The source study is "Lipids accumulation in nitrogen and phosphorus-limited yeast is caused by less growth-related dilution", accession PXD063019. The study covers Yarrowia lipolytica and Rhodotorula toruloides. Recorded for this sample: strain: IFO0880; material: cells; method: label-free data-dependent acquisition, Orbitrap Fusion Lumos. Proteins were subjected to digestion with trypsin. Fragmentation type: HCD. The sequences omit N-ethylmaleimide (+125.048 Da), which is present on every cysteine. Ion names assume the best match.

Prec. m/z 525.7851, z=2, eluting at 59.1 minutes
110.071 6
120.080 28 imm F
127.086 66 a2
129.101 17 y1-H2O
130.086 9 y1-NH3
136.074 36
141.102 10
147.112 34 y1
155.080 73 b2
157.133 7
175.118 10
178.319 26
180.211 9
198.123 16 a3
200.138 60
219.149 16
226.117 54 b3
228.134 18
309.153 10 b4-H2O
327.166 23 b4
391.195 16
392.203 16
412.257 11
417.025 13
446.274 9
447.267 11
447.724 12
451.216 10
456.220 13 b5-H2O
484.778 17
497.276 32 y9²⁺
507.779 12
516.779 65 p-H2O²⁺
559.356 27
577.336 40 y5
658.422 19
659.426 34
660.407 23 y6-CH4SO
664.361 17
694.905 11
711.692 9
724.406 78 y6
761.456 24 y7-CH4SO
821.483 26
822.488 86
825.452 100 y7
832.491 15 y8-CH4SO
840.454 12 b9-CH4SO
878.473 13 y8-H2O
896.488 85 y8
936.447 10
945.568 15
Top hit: GPATFGM[Oxidation]LLK [0.99]
Molecular formula: C48H79N11O13S; Backbone bonds with an ion: 6 of 9; Precursor neutral mass: 1049.556 Da; Order not shown by the fragments: G6-L9